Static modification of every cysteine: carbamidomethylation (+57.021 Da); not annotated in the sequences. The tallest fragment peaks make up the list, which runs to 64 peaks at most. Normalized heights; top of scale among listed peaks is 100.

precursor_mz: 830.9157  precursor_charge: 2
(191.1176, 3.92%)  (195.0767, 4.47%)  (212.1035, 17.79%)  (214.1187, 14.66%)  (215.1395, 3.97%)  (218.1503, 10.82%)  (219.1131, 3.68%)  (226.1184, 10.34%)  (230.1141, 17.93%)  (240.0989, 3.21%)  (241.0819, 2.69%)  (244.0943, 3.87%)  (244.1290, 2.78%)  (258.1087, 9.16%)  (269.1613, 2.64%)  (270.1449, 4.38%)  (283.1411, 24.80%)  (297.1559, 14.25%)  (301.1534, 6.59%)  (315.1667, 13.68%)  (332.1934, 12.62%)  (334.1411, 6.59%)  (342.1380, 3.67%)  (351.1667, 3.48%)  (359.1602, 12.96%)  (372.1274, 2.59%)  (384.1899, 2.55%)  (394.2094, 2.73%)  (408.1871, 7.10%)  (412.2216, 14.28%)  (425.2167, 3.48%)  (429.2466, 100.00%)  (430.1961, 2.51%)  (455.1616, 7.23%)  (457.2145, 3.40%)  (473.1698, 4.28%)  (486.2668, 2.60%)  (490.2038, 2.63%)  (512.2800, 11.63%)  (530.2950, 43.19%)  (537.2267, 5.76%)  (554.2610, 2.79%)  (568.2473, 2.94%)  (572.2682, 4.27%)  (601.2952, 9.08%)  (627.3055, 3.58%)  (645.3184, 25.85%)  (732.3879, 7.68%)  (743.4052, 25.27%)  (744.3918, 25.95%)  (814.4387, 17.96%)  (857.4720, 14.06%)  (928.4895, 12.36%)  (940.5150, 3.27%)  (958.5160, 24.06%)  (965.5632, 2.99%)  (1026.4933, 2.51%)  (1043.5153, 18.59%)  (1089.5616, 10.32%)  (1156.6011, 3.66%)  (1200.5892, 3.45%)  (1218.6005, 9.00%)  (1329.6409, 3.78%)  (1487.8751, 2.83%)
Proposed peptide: AAATQEMTLVDTPNAK
Reliability: secure, 99%
Alternative assignments: none found
Modified residues: none; Calculated mass: 1659.8138 Da; Error: +1.8 ppm; Intensity explained: 72%; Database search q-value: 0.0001; Measured neutral mass: 1659.817 Da
Fragment ions: 212.1035 = internal-PN; 214.1187 = b3; 215.1395 = internal-TL; 218.1503 = y2; 226.1184 = internal-AAT-H2O; 230.1141 = internal-TQ; 240.0989 = internal-QE-H2O; 244.1290 = internal-AAT; 258.1087 = internal-QE; 283.1411 = internal-PNA; 297.1559 = b4-H2O; 301.1534 = internal-ATQ; 315.1667 = b4; 332.1934 = y3; 384.1899 = internal-TPNA; 412.2216 = y4-NH3; 425.2167 = b5-H2O; 429.2466 = y4; 430.1961 = internal-ATQE; 512.2800 = y5-H2O; 530.2950 = y5; 554.2610 = b6-H2O; 572.2682 = b6; 601.2952 = y11-NH3²⁺; 627.3055 = y6-H2O; 645.3184 = y6; 744.3918 = y7; 857.4720 = y8; 940.5150 = y9-H2O; 958.5160 = y9; 1089.5616 = y10; 1200.5892 = y11-H2O; 1218.6005 = y11; 1329.6409 = b13

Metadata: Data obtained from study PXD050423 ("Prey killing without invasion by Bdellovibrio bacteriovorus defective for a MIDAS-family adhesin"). Recorded for this sample: organism: Escherichia coli prey with Bdellovibrio bacteriovorus predator; strain: B. bacteriovorus HD100 Δbd0875 on E. coli S17-1; material: empty bdelloplasts enriched by Percoll gradient; genotype: predator deletion of bd0875 (MIDAS adhesin). enzyme=trypsin. The instrument in this experiment was Q Exactive; ions were fragmented by HCD.